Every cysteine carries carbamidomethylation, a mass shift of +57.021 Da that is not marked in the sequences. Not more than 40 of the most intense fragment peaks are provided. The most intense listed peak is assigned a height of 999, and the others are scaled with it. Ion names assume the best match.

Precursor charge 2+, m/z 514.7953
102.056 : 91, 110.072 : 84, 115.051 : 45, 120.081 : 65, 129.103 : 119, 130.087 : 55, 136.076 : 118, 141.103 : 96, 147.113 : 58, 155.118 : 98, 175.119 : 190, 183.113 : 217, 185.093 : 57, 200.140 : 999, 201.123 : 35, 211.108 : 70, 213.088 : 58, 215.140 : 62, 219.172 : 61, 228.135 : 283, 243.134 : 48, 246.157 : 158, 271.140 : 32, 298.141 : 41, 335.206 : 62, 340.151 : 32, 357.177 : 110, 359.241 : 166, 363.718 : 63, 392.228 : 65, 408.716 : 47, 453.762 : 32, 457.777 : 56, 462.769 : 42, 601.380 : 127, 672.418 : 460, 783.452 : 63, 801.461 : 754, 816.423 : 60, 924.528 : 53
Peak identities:
y1+ +R	175.119
y2+ +A	246.157
y3+ +I	359.241
y4+ +K(+114.04)	601.380
y5+ +A	672.418
y6+ +E	801.461
y7++ +L	457.777
b2+ +NL	228.135
b3+ +E	357.177
y6-H2O+	783.452
b2-NH3+	211.108
b3-NH3+	340.151
a2+	200.140
int. LE-CO	215.140
int. LE	243.134
immonium E	102.056
Proposed sequence: NLEAK(+114.04)IAR
Probability correct: 99%
PTMs: a diglycine remnant of ubiquitin on K5
Intensity explained: 69%
Neutral mass: 1027.576 Da
Residues the ladder does not order: none

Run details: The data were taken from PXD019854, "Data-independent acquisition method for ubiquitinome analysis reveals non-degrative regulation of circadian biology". The sample comes from Homo sapiens. The study develops a data-independent acquisition workflow for antibody-enriched diGly (ubiquitin remnant) peptides and applies it to TNF signaling and the circadian ubiquitinome in human cell lines. Digest: trypsin. Instrument used: Q Exactive. Fragmentation used: HCD.